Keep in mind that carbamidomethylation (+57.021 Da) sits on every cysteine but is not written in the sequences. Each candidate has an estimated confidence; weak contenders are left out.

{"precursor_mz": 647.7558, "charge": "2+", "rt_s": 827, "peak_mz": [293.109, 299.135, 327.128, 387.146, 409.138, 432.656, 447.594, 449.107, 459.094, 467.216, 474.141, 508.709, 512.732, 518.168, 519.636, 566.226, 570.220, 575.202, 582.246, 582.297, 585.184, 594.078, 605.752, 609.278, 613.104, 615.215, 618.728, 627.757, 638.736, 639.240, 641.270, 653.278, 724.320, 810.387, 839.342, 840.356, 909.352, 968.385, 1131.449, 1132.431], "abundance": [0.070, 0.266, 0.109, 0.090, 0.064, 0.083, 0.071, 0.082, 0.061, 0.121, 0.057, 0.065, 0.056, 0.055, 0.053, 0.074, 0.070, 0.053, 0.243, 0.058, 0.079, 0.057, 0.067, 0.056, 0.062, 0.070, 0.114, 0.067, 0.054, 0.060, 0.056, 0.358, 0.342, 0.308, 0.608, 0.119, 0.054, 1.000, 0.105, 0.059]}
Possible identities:
#1 YYEDAADEYR (prob. 99%)
Monoisotopic mass: 1293.5150 Da | Mass error: -13.8 ppm | Share of listed intensity explained: 63% | Bonds covered: 7 of 9 | Neutral mass: 1293.497 Da
Identified fragments: y3 at 467.216; y4 at 582.246; y5 at 653.278; y6 at 724.320; y7 at 839.342; y8 at 968.385; y9 at 1131.449; y9²⁺ at 566.226; b2 at 327.128; a2 at 299.135; parent-NH3²⁺ at 639.240; internal-YE at 293.109; internal-EDAA at 387.146

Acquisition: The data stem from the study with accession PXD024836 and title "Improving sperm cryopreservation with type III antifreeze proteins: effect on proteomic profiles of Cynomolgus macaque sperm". Sample details: organism: Macaca fascicularis; material: sperm. Peptides were generated by digestion with trypsin. Acquired on timsTOF Pro.